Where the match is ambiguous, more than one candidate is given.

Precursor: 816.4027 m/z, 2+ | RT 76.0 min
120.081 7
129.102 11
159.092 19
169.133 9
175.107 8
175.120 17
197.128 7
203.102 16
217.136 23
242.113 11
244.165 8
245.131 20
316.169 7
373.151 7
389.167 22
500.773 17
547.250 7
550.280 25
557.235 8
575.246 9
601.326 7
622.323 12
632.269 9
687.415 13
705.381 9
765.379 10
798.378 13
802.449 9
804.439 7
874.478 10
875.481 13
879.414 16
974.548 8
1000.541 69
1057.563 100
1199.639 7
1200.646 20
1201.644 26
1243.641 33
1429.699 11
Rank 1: TTGEWGPTDANTILR (prob. 99%)
Formula: C70H110N20O25; Monoisotopic mass: 1630.7951 Da; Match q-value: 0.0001; Residues whose order the peaks leave open: G3-E4, P7-T8, A10-L14
Interpreted peaks: [(175.120, "y1"), (687.415, "y6"), (802.449, "y7"), (1000.541, "y9"), (500.773, "y9 2+"), (1057.563, "y10"), (1243.641, "y11"), (622.323, "y11 2+"), (1429.699, "y13"), (203.102, "b2"), (389.167, "b4"), (575.246, "b5"), (632.269, "b6"), (242.113, "b3-H2O"), (557.235, "b5-H2O"), (175.107, "a2"), (547.250, "a5"), (373.151, "int GEW"), (159.092, "imm W")]

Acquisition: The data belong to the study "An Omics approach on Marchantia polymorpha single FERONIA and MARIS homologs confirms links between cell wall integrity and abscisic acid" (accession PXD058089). The sample originates from Marchantia polymorpha. Recorded for this sample: run type: fraction series; material: thallus with rhizoids; pooled conditions: Tak-1, Tak-2, Mpfer-1, Mpmri-1; extract: strong cation exchange fractionation; fraction: SCX fraction 6. Digestion: trypsin. Recorded with HCD fragmentation (instrument: Q Exactive Plus).